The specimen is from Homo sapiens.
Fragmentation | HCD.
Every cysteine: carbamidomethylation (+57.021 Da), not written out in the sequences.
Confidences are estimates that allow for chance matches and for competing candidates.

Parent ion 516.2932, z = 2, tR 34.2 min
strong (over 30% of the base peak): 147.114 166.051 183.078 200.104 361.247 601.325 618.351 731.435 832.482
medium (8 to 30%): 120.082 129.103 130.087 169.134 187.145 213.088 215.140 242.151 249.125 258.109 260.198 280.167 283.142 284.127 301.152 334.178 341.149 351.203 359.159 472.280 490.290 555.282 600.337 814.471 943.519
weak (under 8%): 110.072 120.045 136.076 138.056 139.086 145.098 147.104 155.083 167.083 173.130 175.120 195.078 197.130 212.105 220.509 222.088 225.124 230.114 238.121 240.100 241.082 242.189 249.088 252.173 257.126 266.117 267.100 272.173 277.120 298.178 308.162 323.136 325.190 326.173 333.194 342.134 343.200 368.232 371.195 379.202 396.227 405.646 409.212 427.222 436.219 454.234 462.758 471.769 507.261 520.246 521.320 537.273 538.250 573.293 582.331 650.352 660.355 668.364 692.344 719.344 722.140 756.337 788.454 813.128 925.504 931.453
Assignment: AQTLQETLK
Confidence: 0.99
Mass error: +5.8 ppm; Intensity explained: 69%; Cleavages seen: 7 of 8; Protein: Endonuclease/exonuclease/phosphatase family domain-containing protein 1 (EEPD1, Q7L9B9); Species: Homo sapiens; Precursor neutral mass: 1030.572 Da
Peak assignments: 832.48 y7, 183.08 b2-NH3, 200.10 b2, 731.44 y6, 618.35 y5, 361.25 y3, 147.11 y1, 601.33 y5-NH3, 490.29 y4, 129.10 y1-H2O, 130.09 y1-NH3, 283.14 b3-H2O, 187.15 int. TL-CO, 600.34 y5-H2O, 260.20 y2, 258.11 int. QE, 341.15 int. QET-H2O, 472.28 y4-H2O, 284.13 b3-NH3, 814.47 y7-H2O, 943.52 y8-NH3, 242.15 int. LQ, 301.15 b3, 215.14 int. TL, 359.16 int. QET, 197.13 int. TL-H2O, 325.19 int. QTL-H2O, 240.10 int. QE-H2O, 212.11 int. QT-H2O, 396.23 b4-H2O, 242.19 y2-H2O, 471.77 y8-H2O++, 371.20 int. LQE, 343.20 int. QTL, 230.11 int. QT